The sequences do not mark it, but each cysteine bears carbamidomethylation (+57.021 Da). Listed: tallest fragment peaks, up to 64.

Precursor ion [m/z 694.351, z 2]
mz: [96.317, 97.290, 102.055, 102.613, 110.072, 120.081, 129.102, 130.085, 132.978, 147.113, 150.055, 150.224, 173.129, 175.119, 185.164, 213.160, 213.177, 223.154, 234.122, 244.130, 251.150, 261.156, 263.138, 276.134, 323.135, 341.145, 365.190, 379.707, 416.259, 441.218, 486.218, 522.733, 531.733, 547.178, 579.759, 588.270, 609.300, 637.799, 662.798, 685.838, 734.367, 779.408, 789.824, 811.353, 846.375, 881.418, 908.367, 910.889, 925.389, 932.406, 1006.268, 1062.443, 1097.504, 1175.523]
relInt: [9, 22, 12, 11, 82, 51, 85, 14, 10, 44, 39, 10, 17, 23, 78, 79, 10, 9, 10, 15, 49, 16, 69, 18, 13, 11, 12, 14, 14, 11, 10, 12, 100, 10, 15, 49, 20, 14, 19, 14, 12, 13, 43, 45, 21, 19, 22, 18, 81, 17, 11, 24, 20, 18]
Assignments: y1 at 147.113, y2 at 261.156, y5 at 609.300, y7 at 811.353, y8 at 925.389, y9 at 1062.443, y9 2+ at 531.733, y10 at 1175.523, y10 2+ at 588.270, y11 2+ at 637.799, b2 at 213.160, b7 at 779.408, y1-H2O at 129.102, y1-NH3 at 130.085, y2-NH3 at 244.130, y8-NH3 at 908.367, y9-H2O 2+ at 522.733, y10-NH3 2+ at 579.759, a2 at 185.164, parent-NH3 2+ at 685.838, int(LH-CO) at 223.154, int(LH) at 251.150, int(LHN) at 365.190, Imm-H at 110.072, Imm-F at 120.081
ID: IVLHNSDFSNNK
Conf.: 0.99
Could also be: none close
Monoisotopic mass: 1386.6892 Da
Bond coverage: 8 of 11
Protein's organism: Toxoplasma gondii

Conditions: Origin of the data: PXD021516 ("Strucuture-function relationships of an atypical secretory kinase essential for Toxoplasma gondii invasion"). The sample was taken from Toxoplasma gondii GT1. Digestion: trypsin. Run on Q Exactive Plus.